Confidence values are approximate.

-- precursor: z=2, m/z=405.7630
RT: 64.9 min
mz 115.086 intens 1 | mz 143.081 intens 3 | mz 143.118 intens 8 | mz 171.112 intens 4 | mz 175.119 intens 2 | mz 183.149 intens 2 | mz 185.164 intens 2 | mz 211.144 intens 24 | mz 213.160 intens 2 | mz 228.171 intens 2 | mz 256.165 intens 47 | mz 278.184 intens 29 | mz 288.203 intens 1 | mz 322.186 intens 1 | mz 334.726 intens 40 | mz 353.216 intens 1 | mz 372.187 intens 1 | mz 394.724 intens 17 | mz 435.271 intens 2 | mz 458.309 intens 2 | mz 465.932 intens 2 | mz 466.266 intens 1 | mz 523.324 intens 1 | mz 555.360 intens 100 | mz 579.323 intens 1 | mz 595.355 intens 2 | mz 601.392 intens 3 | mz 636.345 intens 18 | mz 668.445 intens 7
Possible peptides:
1) AALPGLLR (99%)
Mods: none
Precursor mass error: -1.1 ppm
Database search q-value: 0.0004
Residues the ladder does not order: G5-L6
Assignments: y1 (175.119); y2 (288.203); y4 (458.309); y5 (555.360); y5++ (278.184); y6 (668.445); y6++ (334.726); b2 (143.081); b3 (256.165); b4 (353.216); b6 (523.324); a2 (115.086); a3 (228.171); internal-GL-CO (143.118); internal-GL (171.112); internal-LP-CO (183.149); internal-LP (211.144)

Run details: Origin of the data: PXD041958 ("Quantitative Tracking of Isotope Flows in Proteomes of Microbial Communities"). The sample: organism: acid mine drainage microbial community; material: biofilm; time: time point 0; setting: laboratory bioreactor, 40 °C, aerobic. Protease: trypsin. Note that the data were acquired on LTQ Orbitrap Velos with CID fragmentation.